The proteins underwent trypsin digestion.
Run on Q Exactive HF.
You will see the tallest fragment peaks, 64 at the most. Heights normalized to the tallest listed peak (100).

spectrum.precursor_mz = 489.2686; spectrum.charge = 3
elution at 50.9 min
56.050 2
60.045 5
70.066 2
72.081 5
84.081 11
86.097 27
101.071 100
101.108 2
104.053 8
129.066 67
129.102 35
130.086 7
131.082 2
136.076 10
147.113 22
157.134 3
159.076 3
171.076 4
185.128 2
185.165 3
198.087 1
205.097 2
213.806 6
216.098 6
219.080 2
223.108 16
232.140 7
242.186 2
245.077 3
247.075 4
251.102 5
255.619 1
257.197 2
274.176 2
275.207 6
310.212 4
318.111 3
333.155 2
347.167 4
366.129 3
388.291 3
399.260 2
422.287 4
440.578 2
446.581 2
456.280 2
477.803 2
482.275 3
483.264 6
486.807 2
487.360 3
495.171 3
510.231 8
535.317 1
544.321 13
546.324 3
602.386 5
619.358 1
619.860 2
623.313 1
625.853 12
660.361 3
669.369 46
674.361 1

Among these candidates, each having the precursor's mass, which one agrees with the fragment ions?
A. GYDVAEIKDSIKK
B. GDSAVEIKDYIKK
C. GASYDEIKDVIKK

It is C, GASYDEIKDVIKK. How many b and y ions does each candidate match? 3 for A, 3 for B and 12 for C.

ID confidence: near certain, 99%
What each peak is:
147.113 y1
275.207 y2
388.291 y3
487.360 y4
602.386 y5
422.287 y7^2
486.807 y8^2
544.321 y9^2
625.853 y10^2
669.369 y11^2
446.581 y11^3
129.066 b2
216.098 b3
129.102 y1-H2O
130.086 y1-NH3
257.197 y2-H2O
477.803 y8-H2O^2
535.317 y9-H2O^2
660.361 y11-H2O^2
198.087 b3-H2O
101.071 a2
483.264 parent-H2O^3
131.082 AS-CO internal
159.076 AS internal
223.108 SY-CO internal
242.186 IK internal
245.077 DE internal
251.102 SY internal
366.129 SYD internal
456.280 IKDV internal
495.171 SYDE internal
60.045 immonium S
72.081 immonium V
84.081 immonium K-NH3
86.097 immonium L/I
101.108 immonium K
136.076 immonium Y